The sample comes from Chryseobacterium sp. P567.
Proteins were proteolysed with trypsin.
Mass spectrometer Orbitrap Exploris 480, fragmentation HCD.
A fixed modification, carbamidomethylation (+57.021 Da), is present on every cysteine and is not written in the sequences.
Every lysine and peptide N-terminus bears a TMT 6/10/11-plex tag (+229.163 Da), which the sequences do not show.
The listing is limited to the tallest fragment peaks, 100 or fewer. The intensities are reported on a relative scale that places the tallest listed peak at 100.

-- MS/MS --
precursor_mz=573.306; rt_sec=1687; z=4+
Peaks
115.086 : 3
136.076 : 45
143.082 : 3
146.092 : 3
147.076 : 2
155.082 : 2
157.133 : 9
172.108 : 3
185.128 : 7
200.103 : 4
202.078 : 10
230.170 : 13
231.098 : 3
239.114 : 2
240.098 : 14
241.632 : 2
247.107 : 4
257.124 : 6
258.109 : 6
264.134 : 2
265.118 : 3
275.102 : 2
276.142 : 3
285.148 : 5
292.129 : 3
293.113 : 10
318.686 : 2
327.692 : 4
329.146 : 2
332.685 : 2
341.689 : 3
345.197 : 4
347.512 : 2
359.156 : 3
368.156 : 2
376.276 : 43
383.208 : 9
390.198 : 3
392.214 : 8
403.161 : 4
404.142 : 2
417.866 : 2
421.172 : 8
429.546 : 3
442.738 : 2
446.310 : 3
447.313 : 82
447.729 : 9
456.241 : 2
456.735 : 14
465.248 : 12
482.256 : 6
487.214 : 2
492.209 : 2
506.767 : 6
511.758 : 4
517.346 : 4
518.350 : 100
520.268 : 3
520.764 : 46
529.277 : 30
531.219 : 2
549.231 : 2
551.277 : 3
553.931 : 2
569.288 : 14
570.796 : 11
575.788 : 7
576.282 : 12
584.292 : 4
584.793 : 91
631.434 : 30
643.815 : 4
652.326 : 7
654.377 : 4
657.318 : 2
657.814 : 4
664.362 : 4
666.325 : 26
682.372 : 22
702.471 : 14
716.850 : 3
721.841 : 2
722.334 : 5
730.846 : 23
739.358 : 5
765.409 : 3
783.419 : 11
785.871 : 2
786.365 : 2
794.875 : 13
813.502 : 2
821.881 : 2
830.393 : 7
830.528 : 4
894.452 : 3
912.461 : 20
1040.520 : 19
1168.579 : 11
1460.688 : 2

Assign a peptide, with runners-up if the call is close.
DHSITEQQYEQALAAK
Estimated probability: 0.99
Other contenders: none

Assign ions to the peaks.
int(AA-CO) at 115.086; immonium Y at 136.076; int(AA) at 143.082; int(AL-CO) at 157.133; int(QA-CO) at 172.108; int(AL) at 185.128; int(QA) at 200.103; tag ion at 230.170; int(TE) at 231.098; int(EQ-H2O) at 240.098; b2++ at 241.632; int(QQ) at 257.124; int(EQ) at 258.109; int(QY-CO) at 264.134; int(YE-CO) at 265.118; int(YE-H2O) at 275.102; b3-H2O++ at 276.142; b3++ at 285.148; int(QY) at 292.129; int(YE) at 293.113; int(EQA) at 329.146; b4-H2O++ at 332.685; b4++ at 341.689; b1 at 345.197; int(TEQ) at 359.156; y1 at 376.276; b5-H2O++ at 383.208; b5++ at 392.214; int(QYE-H2O) at 403.161; int(QYE) at 421.172; y2 at 447.313; b6-H2O++ at 447.729; b6++ at 456.735; b2 at 482.256; int(TEQQ) at 487.214; int(YEQA) at 492.209; b7-H2O++ at 511.758; y3 at 518.350; b7++ at 520.764; int(EQQY) at 549.231; b3-H2O at 551.277; b3 at 569.288; b8-H2O++ at 575.788; b8-NH3++ at 576.282; b8++ at 584.793; y4 at 631.434; a4 at 654.377; b9-H2O++ at 657.318; b9-NH3++ at 657.814; b4-H2O at 664.362; b9++ at 666.325; b4 at 682.372; y5 at 702.471; b10-H2O++ at 721.841; b10-NH3++ at 722.334; b10++ at 730.846; b5-H2O at 765.409; b5 at 783.419; b11-H2O++ at 785.871; b11-NH3++ at 786.365; b11++ at 794.875; y6-NH3 at 813.502; b12-NH3++ at 821.881; b12++ at 830.393; y6 at 830.528; b6-H2O at 894.452; b6 at 912.461; b7 at 1040.520; b8 at 1168.579; b10 at 1460.688

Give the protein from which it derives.
HlyD family secretion protein (EG352_08910, A0A5R9PJT5, Chryseobacterium indologenes), residues 161 to 176 (shared; other genes: 4).

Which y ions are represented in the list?
y1, y2, y3, y4, y5 and y6.